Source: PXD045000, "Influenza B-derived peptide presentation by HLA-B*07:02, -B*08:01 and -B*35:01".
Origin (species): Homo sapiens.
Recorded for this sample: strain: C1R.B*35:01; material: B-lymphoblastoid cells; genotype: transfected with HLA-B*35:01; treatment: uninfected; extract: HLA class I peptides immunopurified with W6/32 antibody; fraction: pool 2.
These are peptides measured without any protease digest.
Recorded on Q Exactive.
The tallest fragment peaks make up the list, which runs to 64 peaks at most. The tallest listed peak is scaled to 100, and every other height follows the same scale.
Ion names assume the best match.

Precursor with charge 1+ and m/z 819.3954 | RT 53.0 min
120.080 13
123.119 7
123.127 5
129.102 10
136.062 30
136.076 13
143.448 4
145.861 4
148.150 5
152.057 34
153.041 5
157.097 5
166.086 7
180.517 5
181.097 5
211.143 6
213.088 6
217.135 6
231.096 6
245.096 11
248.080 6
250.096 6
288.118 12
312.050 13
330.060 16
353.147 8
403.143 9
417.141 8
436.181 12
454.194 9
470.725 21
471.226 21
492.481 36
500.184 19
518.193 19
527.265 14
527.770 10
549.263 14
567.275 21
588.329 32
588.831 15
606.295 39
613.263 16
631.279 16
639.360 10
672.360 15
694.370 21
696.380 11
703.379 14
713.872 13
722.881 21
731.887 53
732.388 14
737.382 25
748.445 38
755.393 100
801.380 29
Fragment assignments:
181.097: b2-CH4SO
245.096: b2
353.147: b4-CH4SO
417.141: b4
454.194: b5-CH4SO
500.184: b5-H2O
518.193: b5
567.275: b6-CH4SO
613.263: b6-H2O
631.279: b6
672.360: y7
755.393: prec-CH4SO
801.380: prec-H2O
Call: M[Oxidation]PDGTLGL
Confidence: probable
Not ruled out: none
Modified residues: oxidation on M1
Formula: C34H58N8O13S
Error: +4.5 ppm
Backbone bonds with an ion: 5 of 7
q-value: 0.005
Source protein: Non-POU domain-containing octamer-binding protein (NONO, Q15233)
Residues: 420-427
Taxon: Homo sapiens
Neutral mass: 818.388 Da